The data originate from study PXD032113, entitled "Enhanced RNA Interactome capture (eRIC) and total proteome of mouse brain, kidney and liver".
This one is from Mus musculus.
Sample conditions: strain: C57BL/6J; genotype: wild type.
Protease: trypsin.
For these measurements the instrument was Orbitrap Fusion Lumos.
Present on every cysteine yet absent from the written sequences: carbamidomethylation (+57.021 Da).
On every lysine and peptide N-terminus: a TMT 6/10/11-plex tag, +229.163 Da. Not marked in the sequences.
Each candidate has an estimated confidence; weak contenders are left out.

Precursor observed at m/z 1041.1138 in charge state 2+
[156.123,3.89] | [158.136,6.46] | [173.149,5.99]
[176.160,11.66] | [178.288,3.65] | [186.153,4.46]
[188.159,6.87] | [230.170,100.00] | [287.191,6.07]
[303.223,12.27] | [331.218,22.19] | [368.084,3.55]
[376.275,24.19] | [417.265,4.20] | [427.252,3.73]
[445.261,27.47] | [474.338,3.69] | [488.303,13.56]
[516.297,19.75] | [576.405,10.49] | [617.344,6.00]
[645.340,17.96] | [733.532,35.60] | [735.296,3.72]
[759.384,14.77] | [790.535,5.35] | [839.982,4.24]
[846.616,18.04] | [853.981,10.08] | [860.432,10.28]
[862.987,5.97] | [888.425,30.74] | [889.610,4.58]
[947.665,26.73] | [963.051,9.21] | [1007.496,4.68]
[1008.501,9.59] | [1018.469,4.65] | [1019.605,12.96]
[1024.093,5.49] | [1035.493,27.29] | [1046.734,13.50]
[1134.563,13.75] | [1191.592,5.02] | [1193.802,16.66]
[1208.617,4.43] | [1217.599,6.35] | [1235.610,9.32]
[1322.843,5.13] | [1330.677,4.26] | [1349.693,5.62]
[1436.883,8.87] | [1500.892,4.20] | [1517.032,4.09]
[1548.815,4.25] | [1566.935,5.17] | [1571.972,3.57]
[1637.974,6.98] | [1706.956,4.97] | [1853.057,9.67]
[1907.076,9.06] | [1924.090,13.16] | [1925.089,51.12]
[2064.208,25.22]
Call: TNAENEFVTIKK
Probability correct: 99%
Modifications: only the fixed ones; Elemental formula: C85[13C]12H160N19[15N]3O27; Calculated mass: 2080.2137 Da; Intensity explained: 63%; Neutral mass: 2080.213 Da
Fragment ions: 230.170 [tag ion]; 303.223 [a1]; 331.218 [b1]; 376.275 [y1]; 417.265 [a2]; 427.252 [b2-H2O]; 445.261 [b2]; 488.303 [a3]; 516.297 [b3]; 617.344 [a4]; 645.340 [b4]; 733.532 [y2]; 759.384 [b5]; 846.616 [y3]; 860.432 [a6]; 888.425 [b6]; 947.665 [y4]; 1007.496 [a7]; 1018.469 [b7-NH3]; 1035.493 [b7]; 1046.734 [y5]; 1134.563 [b8]; 1193.802 [y6]; 1217.599 [b9-H2O]; 1235.610 [b9]; 1322.843 [y7]; 1330.677 [b10-H2O]; 1436.883 [y8]